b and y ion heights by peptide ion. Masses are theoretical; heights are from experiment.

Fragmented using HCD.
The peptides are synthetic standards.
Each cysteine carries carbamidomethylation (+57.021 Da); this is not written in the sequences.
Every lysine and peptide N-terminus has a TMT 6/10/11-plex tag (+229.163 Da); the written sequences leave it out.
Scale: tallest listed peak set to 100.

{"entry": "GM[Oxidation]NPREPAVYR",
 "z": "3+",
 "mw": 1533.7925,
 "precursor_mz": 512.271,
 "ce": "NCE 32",
 "mz": [175.119, 303.174, 338.182, 401.216, 434.227, 437.251, 465.737, 494.272, 508.288, 548.270, 549.782, 551.294, 599.316, 605.341, 680.848, 734.383],
 "relInt": [59, 14, 6, 8, 10, 6, 8, 35, 10, 21, 20, 16, 42, 100, 31, 37],
 "assignment": ["y1", "y5^2", "y2", "b5^2", "b2", "y3", "b6^2", "y8^2", "y4", "b3", "b8^2", "y9^2", "b9^2", "y5", "b10^2", "y6"]}

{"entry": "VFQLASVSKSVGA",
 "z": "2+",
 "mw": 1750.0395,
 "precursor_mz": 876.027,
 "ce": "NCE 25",
 "mz": [329.239, 802.992, 875.519, 876.535],
 "relInt": [1, 3, 14, 100],
 "assignment": ["b1", "b11^2", "b6", "y7"]}

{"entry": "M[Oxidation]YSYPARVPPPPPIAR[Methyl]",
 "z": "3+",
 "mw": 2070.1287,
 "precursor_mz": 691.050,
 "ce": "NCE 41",
 "mz": [189.135, 260.172, 284.184, 332.711, 377.206, 381.237, 429.763, 470.309, 540.269, 557.348, 557.781, 567.361, 592.867, 607.315, 627.301, 641.393, 655.842, 664.414, 722.925, 761.467, 766.441, 790.364, 847.972, 858.520, 957.588, 958.454],
 "relInt": [100, 6, 12, 16, 7, 21, 20, 9, 3, 7, 11, 22, 8, 45, 9, 11, 3, 44, 11, 39, 9, 13, 13, 100, 13, 3],
 "assignment": ["y1", "y2", "y5^2", "y6^2", "b1", "y7^2", "y8^2", "y4", "b2", "y10^2", "b7^2", "y5", "y11^2", "b8^2", "b3", "y12^2", "b9^2", "y6", "y13^2", "y7", "y14^2", "b4", "y15^2", "y8", "y9", "b6"]}

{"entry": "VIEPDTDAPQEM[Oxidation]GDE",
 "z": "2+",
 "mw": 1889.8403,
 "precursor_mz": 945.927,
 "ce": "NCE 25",
 "mz": [148.060, 263.087, 329.239, 442.323, 467.144, 571.365, 596.187, 724.245, 783.445, 821.298, 884.493, 892.335, 999.520, 1070.557, 1167.609, 1295.668, 1320.490, 1424.711],
 "relInt": [1, 1, 5, 9, 20, 29, 11, 1, 8, 74, 4, 8, 25, 100, 1, 9, 3, 6],
 "assignment": ["y1", "y2", "b1", "b2", "y4", "b3", "y5", "y6", "b5", "y7", "b6", "y8", "b7", "b8", "b9", "b10", "y12", "b11"]}

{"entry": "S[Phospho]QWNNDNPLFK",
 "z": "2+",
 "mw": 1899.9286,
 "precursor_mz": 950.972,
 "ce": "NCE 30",
 "mz": [376.276, 397.169, 523.344, 525.227, 636.428, 711.306, 733.481, 825.349, 847.524, 939.392, 962.551, 1054.419, 1076.594, 1168.462, 1190.637, 1376.716, 1504.775, 1525.667],
 "relInt": [100, 40, 52, 4, 7, 13, 83, 9, 87, 11, 13, 27, 13, 18, 17, 9, 4, 4],
 "assignment": ["y1", "b1", "y2", "b2", "y3", "b3", "y4", "b4", "y5", "b5", "y6", "b6", "y7", "b7", "y8", "y9", "y10", "b10"]}

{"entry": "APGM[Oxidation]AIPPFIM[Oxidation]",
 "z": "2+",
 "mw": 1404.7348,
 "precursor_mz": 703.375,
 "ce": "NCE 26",
 "mz": [166.053, 279.137, 301.207, 523.258, 602.317, 620.311, 673.354, 733.395, 786.438, 1127.612, 1240.696],
 "relInt": [7, 7, 3, 2, 3, 80, 12, 1, 100, 9, 5],
 "assignment": ["y1", "y2", "b1", "y4", "b4", "y5", "b5", "y6", "b6", "b9", "b10"]}

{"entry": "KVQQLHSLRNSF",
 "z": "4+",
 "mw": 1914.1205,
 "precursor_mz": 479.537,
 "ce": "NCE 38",
 "mz": [166.086, 253.118, 294.218, 343.752, 398.257, 407.781, 427.268, 430.722, 464.962, 471.810, 516.996, 523.262, 528.352, 587.428, 596.882, 636.346, 723.378, 814.555, 860.437, 973.521],
 "relInt": [8, 2, 9, 28, 5, 78, 7, 6, 1, 100, 1, 4, 29, 1, 3, 10, 43, 3, 13, 2],
 "assignment": ["y1", "y2", "b1^2", "b2^2", "b6^3", "b3^2", "b7^3", "y7^2", "b8^3", "b4^2", "b9^3", "y4", "b5^2", "b1", "b6^2", "y5", "y6", "b3", "y7", "y8"]}

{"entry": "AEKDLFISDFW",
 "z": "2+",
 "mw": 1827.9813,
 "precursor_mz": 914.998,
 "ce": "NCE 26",
 "mz": [205.097, 352.166, 430.250, 508.313, 581.847, 638.389, 667.309, 681.905, 739.419, 812.953, 902.535, 927.461, 1015.619, 1162.687, 1275.771, 1362.803, 1399.746, 1477.830],
 "relInt": [1, 3, 1, 3, 13, 23, 1, 9, 100, 55, 8, 2, 3, 5, 4, 1, 2, 3],
 "assignment": ["y1", "y2", "b2", "b5^2", "b6^2", "b7^2", "y5", "b8^2", "b9^2", "b10^2", "b4", "y7", "b5", "b6", "b7", "b8", "y9", "b9"]}

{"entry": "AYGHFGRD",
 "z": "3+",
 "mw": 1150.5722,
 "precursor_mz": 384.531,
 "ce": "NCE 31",
 "mz": [290.146, 301.207, 316.151, 329.679, 344.662, 347.167, 426.193, 431.724, 464.271, 494.236, 521.292, 631.295, 658.351, 688.316, 851.379],
 "relInt": [1, 22, 11, 7, 2, 25, 3, 1, 32, 84, 100, 4, 6, 6, 3],
 "assignment": ["y2", "b1", "y5^2", "b4^2", "y6^2", "y3", "y7^2", "b6^2", "b2", "y4", "b3", "y5", "b4", "y6", "y7"]}

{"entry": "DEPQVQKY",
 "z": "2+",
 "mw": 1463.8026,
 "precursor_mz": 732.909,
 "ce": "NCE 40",
 "mz": [182.081, 345.197, 474.240, 539.339, 571.292, 642.372, 667.398, 699.351, 766.466, 798.419, 894.525, 926.478, 991.577, 1120.620],
 "relInt": [8, 100, 74, 30, 10, 8, 23, 33, 12, 16, 3, 7, 19, 7],
 "assignment": ["y1", "b1", "b2", "y2", "b3", "b7^2", "y3", "b4", "y4", "b5", "y5", "b6", "y6", "y7"]}

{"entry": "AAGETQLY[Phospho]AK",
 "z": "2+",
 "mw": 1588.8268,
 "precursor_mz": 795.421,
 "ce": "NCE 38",
 "mz": [301.207, 372.244, 376.276, 429.266, 447.313, 558.308, 659.356, 690.343, 787.415, 803.427, 900.499, 1032.533, 1143.528, 1214.566, 1218.597, 1289.634],
 "relInt": [89, 55, 100, 33, 51, 69, 37, 47, 82, 38, 44, 20, 26, 16, 17, 19],
 "assignment": ["b1", "b2", "y1", "b3", "y2", "b4", "b5", "y3", "b6", "y4", "b7", "y6", "b8", "b9", "y8", "y9"]}

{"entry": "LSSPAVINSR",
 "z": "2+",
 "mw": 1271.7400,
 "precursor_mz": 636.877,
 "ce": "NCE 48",
 "mz": [175.119, 262.151, 343.254, 376.194, 430.286, 489.278, 517.318, 588.346, 614.371, 659.383, 685.408, 784.477, 843.468, 897.561, 930.500],
 "relInt": [87, 33, 72, 21, 49, 6, 80, 6, 5, 5, 100, 26, 7, 2, 15],
 "assignment": ["y1", "y2", "b1", "y3", "b2", "y4", "b3", "y5", "b4", "y6", "b5", "b6", "y8", "b7", "y9"]}

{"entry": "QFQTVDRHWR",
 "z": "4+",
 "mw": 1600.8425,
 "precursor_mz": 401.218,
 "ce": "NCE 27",
 "mz": [120.081, 175.119, 218.791, 290.156, 327.683, 358.229, 385.196, 434.730, 485.254, 498.257, 505.297, 549.284, 633.356],
 "relInt": [55, 8, 2, 2, 18, 81, 15, 30, 100, 4, 27, 11, 4],
 "assignment": ["imm F", "y1", "y4^3", "y6^3", "y4^2", "b1", "y5^2", "y6^2", "y7^2", "y3", "b2", "y8^2", "b3"]}